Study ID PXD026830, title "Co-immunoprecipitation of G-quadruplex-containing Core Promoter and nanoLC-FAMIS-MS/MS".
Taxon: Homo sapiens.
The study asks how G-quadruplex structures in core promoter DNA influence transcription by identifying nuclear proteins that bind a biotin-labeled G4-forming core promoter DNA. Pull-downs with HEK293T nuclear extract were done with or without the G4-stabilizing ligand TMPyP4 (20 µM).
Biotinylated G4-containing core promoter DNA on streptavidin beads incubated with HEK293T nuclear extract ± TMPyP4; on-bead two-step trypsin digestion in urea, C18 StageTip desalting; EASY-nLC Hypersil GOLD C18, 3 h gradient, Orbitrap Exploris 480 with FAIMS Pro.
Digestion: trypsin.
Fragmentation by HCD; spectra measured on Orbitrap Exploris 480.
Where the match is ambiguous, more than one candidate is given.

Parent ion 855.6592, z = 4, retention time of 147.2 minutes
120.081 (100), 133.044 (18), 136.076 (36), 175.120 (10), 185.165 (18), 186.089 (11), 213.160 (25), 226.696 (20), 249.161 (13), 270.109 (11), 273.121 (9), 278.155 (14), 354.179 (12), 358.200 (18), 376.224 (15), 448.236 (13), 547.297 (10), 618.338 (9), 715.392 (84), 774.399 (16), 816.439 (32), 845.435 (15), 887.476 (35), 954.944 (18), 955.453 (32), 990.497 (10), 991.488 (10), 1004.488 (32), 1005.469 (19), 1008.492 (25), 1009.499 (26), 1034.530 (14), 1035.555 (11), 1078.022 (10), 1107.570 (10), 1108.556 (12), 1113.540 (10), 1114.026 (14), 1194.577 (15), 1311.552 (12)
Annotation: 120.081 [immonium F], 133.044 [immonium C(cam)], 175.120 [y1], 185.165 [internal VI-28], 186.089 [b2], 213.160 [internal VI], 273.121 [b3], 354.179 [b4-18], 358.200 [y6^2+], 448.236 [y3], 547.297 [y4], 618.338 [y5], 715.392 [y6], 816.439 [y7], 887.476 [y8], 954.944 [b17^2+], 955.453 [b17^2+ M+1], 1004.488 [b18^2+], 1078.022 [b19^2+], 1113.540 [b20^2+], 1194.577 [y10]
Shortlist:
- GQSVILPHLTHFSC[Carbamidomethyl]TDDVFAC[Carbamidomethyl]FATPAVSWR 90%
Modifications: carbamidomethylation on C14 and carbamidomethylation on C21 | Intensity explained: 63% | Bonds covered: 13 of 29 | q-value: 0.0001 | Precursor neutral mass: 3418.608 Da